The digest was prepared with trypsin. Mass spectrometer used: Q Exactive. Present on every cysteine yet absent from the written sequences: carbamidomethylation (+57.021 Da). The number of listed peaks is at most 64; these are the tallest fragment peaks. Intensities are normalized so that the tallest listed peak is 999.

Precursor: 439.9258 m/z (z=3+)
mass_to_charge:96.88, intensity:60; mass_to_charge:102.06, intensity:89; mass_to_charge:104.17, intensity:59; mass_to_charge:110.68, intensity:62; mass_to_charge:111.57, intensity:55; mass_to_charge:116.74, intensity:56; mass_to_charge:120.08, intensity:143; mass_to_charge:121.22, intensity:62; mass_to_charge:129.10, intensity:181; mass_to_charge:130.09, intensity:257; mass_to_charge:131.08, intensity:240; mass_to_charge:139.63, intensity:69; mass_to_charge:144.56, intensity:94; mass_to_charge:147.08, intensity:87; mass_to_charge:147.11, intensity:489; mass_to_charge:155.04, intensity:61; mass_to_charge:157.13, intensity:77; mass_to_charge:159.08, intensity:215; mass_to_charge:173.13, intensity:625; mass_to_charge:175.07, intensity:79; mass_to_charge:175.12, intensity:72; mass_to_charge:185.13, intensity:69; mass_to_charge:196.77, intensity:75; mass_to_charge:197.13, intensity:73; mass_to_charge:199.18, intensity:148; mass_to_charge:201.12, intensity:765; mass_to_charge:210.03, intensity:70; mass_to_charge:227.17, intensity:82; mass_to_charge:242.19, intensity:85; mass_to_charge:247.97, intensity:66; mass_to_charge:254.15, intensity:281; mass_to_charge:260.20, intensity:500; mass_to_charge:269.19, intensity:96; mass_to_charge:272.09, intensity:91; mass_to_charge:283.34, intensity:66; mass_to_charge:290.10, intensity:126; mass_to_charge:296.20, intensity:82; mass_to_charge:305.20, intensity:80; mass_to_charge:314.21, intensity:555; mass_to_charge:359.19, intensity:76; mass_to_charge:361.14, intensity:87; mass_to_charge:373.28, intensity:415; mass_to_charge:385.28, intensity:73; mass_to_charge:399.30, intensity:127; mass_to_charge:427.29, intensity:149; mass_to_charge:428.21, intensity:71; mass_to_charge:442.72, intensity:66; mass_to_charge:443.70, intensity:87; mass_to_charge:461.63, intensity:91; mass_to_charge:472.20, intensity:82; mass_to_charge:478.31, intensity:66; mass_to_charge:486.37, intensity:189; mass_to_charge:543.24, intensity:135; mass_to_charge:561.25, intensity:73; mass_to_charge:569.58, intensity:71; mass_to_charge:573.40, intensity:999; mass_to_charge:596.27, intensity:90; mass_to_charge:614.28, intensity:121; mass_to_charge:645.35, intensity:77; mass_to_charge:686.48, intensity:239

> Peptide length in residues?
The peptide is 13 residues long.

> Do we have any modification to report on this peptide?
No, none.

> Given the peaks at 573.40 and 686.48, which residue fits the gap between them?
The gap is 113.08, which matches leucine or isoleucine (L/I), residue mass 113.08.

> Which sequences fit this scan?
ASLSSDALSLLIK, almost certain

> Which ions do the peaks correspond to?
129.10 = y1-H2O, 130.09 = y1-NH3, 131.08 = a2, 147.08 = internal SS-CO, 147.11 = y1, 157.13 = internal AL-CO, 159.08 = b2, 173.13 = internal SL-CO, 175.07 = internal SS, 185.13 = internal AL, 199.18 = internal LL-CO, 201.12 = internal SL, 227.17 = internal LL, 242.19 = y2-H2O, 254.15 = b3-H2O, 260.20 = y2, 272.09 = internal SSD-H2O, 290.10 = internal SSD, 296.20 = internal LSL-H2O, 314.21 = internal LSL, 359.19 = b4, 361.14 = internal SSDA, 373.28 = y3, 427.29 = internal LSLL, 428.21 = b5-H2O, 486.37 = y4, 543.24 = b6-H2O, 561.25 = b6, 573.40 = y5, 614.28 = b7-H2O, 686.48 = y6

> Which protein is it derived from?
Lon protease homolog, mitochondrial (LONP1, A0A8P4G4S7), residues 743 to 755.

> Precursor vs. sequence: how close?
The calculated m/z comes out at 439.9257, for an error of +0.3 ppm.

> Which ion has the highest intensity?
Assignment for m/z 573.40: y5, i.e. the last 5 residues (SLLIK), charge 1+.

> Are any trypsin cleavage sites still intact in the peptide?
None present.